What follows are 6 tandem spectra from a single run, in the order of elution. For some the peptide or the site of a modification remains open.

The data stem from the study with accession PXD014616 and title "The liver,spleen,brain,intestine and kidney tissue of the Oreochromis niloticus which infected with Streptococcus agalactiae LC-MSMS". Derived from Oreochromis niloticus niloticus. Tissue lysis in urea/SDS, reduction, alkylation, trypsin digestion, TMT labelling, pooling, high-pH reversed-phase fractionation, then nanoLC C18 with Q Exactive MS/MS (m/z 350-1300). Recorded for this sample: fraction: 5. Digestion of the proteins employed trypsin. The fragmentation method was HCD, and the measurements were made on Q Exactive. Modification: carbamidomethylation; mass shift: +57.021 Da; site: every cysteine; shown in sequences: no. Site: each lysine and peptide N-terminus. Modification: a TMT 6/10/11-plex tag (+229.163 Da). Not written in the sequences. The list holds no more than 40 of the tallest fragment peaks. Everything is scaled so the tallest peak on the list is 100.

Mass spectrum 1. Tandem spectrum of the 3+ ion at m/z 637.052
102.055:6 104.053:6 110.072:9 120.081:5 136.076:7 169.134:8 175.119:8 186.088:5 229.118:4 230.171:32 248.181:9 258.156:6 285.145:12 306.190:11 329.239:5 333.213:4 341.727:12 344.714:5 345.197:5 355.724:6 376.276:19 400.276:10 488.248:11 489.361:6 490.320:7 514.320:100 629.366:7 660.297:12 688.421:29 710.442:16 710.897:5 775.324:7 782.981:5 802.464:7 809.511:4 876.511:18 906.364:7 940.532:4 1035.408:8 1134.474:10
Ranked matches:
- N[Deamidated]GKPISSNYIK	medium
Measured neutral mass: 1908.134 Da
What each peak is: y1 +K = 376.276 | y2 +I = 489.361 | y6 = 940.532 | y10 2+ = 782.981 | b1 +N[Deamidated] = 345.197 | b8 2+ = 629.366 | b9 2+ +Y = 710.897 | immonium Y = 136.076 | whole tag = 230.171

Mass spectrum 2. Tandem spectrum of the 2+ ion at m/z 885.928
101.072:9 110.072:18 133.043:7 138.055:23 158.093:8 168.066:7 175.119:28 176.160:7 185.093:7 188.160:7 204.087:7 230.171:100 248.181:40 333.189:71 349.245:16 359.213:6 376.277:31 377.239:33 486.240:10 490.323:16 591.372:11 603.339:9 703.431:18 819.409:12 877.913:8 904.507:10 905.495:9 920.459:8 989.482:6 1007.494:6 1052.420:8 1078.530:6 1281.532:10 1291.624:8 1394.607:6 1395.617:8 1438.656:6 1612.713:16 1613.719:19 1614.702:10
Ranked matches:
- FLTQGEVCCNGTR	high
Modifications: only the fixed ones
Theoretical neutral mass: 1769.8392 Da
Backbone bonds with an ion: 7 of 12
Species: Oreochromis niloticus
Measured neutral mass: 1769.841 Da
What each peak is: y1 +R = 175.119 | y3 +GT = 333.189 | y9 = 1052.420 | y11 +TQ = 1281.532 | y12 +L = 1394.607 | b1 +F = 377.239 | b2 +L = 490.323 | b3 +T = 591.372 | b6 +QGE = 905.495 | b10 = 1438.656 | y1-NH3 = 158.093 | a1 = 349.245 | immonium Q = 101.072 | immonium C(cam) = 133.043 | whole tag = 230.171 | y12 isotope = 1395.617

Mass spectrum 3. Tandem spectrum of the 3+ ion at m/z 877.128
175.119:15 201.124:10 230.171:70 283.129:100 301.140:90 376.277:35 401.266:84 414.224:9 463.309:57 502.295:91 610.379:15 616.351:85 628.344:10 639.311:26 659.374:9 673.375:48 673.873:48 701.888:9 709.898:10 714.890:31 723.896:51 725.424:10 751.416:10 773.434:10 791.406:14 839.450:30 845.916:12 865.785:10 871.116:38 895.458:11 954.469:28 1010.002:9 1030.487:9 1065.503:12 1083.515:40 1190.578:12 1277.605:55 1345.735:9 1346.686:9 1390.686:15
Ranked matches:
- KVDSDLDNTVEDDNFSK at M+1	high
Modifications: only the fixed ones
Theoretical neutral mass: 2627.3535 Da
Backbone bonds with an ion: 11 of 16
Species: Oreochromis niloticus
Measured neutral mass: 2628.362 Da (M+1 peak)
What each peak is: y1 +K = 376.277 | y2 +S = 463.309 | y3 +F = 610.379 | y5 +DN = 839.450 | y6 +D = 954.469 | y7 +E = 1083.515 | b3 2+ +KVD = 401.266 | b5 2+ +SD = 502.295 | b7 2+ +LD = 616.351 | b8 +N = 1345.735 | b8 2+ = 673.375 | b9 2+ +T = 723.896 | b10 2+ +V = 773.434 | b12 2+ +ED = 895.458 | b14 2+ +DN = 1010.002 | y7-H2O = 1065.503 | b9-H2O 2+ = 714.890 | precursor-NH3 3+ = 871.116 | int. TV = 201.124 | whole tag = 230.171 | b8 2+ isotope = 673.873

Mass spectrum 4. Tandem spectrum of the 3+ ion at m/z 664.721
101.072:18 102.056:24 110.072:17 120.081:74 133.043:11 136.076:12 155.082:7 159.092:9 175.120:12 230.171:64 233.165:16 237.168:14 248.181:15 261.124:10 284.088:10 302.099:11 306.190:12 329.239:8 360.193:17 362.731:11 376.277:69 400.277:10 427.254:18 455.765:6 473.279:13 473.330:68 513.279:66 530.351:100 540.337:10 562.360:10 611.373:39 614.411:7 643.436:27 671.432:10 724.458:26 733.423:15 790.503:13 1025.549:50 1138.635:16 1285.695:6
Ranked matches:
- VAITGSQQELGNWK at M+3	medium
Measured neutral mass: 1991.141 Da (M+3 peak)
What each peak is: y1 +K = 376.277 | y2 +W = 562.360 | y4 +GN = 733.423 | b1 +V = 329.239 | b2 +A = 400.277 | b4 +IT = 614.411 | b5 +G = 671.432 | a5 = 643.436 | immonium Q = 101.072 | immonium E = 102.056 | immonium W = 159.092 | whole tag = 230.171

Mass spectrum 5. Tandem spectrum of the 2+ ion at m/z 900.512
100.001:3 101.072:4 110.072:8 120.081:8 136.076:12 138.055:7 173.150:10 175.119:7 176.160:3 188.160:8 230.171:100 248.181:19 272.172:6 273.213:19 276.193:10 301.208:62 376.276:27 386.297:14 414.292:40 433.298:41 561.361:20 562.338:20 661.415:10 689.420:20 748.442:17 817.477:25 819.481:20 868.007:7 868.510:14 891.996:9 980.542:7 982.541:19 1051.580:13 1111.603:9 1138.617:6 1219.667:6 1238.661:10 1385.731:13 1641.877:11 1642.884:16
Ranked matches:
- AIFQQYASVEGK at M+1	high
Modifications: only the fixed ones
Theoretical neutral mass: 1798.0031 Da
Backbone bonds with an ion: 11 of 11
Species: Oreochromis niloticus
Measured neutral mass: 1799.009 Da (M+1 peak)
What each peak is: y1 +K = 376.276 | y2 +G = 433.298 | y3 +E = 562.338 | y4 +V = 661.415 | y5 +S = 748.442 | y6 +A = 819.481 | y7 +Y = 982.541 | y9 +QQ = 1238.661 | y10 +F = 1385.731 | b1 +A = 301.208 | b2 +I = 414.292 | b3 +F = 561.361 | b4 +Q = 689.420 | b5 +Q = 817.477 | b6 +Y = 980.542 | b7 +A = 1051.580 | b8 +S = 1138.617 | b9-H2O = 1219.667 | a1 = 273.213 | a2 = 386.297 | immonium Q = 101.072 | immonium F = 120.081 | immonium Y = 136.076 | whole tag = 230.171

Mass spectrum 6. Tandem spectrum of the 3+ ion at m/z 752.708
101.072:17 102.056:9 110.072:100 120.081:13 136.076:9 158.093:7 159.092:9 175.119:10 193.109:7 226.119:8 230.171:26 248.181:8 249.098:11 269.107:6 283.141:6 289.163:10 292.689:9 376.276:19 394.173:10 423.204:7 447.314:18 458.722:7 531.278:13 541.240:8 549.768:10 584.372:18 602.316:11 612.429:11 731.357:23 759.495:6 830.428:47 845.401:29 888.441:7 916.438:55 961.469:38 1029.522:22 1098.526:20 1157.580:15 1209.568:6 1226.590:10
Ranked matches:
- WDAENAIQHMGGQWLGGR at M+1	high
Modifications: only the fixed ones
Theoretical neutral mass: 2254.0905 Da
Backbone bonds with an ion: 11 of 17
Species: Oreochromis niloticus
Measured neutral mass: 2255.102 Da (M+1 peak)
What each peak is: y1 +R = 175.119 | y3 +GG = 289.163 | y8 = 830.428 | y9 +M = 961.469 | y10 +H = 1098.526 | y10 2+ = 549.768 | y11 +Q = 1226.590 | b2 +WD = 531.278 | b3 +A = 602.316 | b4 +E = 731.357 | b5 +N = 845.401 | b6 +A = 916.438 | b7 +I = 1029.522 | b8 +Q = 1157.580 | y1-NH3 = 158.093 | y11-NH3 = 1209.568 | a6 = 888.441 | int. HM = 269.107 | immonium Q = 101.072 | immonium E = 102.056 | immonium H = 110.072 | immonium W = 159.092 | whole tag = 230.171